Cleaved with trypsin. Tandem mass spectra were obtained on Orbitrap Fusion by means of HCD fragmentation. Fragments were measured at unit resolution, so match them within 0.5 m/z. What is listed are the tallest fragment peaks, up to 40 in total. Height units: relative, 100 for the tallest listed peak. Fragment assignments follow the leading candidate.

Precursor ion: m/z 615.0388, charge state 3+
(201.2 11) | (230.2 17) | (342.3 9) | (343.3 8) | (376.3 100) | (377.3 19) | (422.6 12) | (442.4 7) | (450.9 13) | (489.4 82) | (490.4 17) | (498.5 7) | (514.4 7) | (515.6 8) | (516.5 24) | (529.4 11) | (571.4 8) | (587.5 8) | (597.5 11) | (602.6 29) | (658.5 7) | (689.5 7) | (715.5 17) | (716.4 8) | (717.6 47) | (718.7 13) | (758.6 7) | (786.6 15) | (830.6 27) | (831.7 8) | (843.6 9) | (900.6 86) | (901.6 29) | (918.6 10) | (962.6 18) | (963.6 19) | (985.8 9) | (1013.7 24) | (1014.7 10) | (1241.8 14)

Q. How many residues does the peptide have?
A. Residues: 15.

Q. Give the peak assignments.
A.
y1	376.3
y2	489.4
y3	602.6
y4	717.6
y5	830.6
y8^2	529.4
b3	514.4
b4	571.4
b5	658.5
b6	715.5
b7	786.6
b8	843.6
b8^2	422.6
b9	900.6
b9^2	450.9
b10	1013.7
b12	1241.8
b10-H2O^2	498.5
a7	758.6
y1 M+1	377.3
y2 M+1	490.4
b6 M+1	716.4
y4 M+1	718.7
y5 M+1	831.7
b9 M+1	901.6
b10 M+1	1014.7

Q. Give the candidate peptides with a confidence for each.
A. {"(tmt)-LGNGSGAGGILDLLK(tmt)": "99%"}

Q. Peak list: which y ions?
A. y1, y2, y3, y4, y5 and y8.

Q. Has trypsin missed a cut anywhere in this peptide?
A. No.

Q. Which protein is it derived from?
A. Histone lysine demethylase PHF8 (PHF8, Q9UPP1), residues 718 to 732.